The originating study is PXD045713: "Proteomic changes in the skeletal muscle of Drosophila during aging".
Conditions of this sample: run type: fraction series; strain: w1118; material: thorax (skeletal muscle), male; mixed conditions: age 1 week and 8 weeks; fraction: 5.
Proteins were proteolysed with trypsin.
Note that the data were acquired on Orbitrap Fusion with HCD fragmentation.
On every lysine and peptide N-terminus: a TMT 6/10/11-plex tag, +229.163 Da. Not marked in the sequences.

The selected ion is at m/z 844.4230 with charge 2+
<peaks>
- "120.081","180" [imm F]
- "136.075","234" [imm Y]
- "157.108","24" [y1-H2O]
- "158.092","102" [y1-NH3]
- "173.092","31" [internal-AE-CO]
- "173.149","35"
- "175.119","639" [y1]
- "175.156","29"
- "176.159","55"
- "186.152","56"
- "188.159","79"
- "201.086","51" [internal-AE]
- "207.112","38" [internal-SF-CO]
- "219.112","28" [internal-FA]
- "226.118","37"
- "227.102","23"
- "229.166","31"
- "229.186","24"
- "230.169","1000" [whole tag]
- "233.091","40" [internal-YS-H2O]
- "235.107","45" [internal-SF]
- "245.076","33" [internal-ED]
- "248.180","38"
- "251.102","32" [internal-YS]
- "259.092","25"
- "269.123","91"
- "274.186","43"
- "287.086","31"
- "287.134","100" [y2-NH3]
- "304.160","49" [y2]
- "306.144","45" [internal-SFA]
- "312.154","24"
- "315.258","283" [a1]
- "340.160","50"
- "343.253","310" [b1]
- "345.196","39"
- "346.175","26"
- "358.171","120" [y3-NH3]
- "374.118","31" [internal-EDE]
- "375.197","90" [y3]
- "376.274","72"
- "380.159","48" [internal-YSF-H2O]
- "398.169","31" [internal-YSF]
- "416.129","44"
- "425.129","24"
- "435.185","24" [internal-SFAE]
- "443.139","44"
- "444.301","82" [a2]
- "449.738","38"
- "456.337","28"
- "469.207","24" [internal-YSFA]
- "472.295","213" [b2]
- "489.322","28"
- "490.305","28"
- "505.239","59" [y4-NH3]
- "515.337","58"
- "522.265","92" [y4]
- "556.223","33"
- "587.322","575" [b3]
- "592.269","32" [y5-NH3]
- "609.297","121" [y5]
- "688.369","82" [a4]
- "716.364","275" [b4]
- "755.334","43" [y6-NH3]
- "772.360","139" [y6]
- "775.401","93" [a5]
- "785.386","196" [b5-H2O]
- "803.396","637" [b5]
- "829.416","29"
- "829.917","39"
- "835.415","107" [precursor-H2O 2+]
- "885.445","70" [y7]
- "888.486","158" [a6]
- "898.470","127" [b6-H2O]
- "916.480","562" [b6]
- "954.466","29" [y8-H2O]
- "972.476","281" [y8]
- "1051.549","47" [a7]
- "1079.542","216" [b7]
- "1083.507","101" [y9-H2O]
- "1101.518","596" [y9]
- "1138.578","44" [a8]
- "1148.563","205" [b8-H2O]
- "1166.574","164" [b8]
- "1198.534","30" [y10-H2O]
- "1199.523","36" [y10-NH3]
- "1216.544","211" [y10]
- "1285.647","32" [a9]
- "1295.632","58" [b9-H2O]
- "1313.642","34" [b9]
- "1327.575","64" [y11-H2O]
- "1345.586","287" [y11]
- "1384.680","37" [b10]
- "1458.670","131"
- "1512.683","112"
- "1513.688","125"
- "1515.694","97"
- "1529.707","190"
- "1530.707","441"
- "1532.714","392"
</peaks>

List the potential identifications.
1. LEDESIYSFAER 99%

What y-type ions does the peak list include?
y1, y2, y3, y4, y5, y6, y7, y8, y9, y10 and y11.